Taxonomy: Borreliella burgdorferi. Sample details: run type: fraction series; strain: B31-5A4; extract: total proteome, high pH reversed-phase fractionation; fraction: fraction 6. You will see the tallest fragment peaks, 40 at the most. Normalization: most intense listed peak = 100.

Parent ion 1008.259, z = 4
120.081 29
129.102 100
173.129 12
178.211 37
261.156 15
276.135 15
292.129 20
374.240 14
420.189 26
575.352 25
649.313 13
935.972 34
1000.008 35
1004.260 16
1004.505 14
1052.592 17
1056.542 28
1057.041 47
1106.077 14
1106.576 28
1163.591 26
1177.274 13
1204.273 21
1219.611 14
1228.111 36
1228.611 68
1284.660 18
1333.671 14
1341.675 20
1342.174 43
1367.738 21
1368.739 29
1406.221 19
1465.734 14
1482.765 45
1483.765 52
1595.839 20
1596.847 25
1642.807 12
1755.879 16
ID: not identified